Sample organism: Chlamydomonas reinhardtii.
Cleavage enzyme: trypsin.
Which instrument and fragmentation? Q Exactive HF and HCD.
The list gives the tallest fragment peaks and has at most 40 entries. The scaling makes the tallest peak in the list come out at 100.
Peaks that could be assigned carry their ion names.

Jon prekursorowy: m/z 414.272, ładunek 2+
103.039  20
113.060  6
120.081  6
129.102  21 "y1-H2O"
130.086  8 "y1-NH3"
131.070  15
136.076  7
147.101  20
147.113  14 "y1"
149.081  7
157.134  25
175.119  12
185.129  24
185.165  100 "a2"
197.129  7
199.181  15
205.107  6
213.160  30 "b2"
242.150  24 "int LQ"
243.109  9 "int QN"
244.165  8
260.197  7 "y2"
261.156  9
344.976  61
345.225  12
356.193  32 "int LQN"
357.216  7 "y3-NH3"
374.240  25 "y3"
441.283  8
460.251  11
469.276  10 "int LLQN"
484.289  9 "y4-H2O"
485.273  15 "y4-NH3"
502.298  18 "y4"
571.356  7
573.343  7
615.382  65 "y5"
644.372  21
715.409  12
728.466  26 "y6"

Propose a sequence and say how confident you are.
* VLLQNLK, probability 0.99

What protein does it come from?
Dynein regulatory complex protein 11 (DRC11, A8IHT2), residues 436 to 442; the same sequence is also encoded elsewhere (other genes: 1).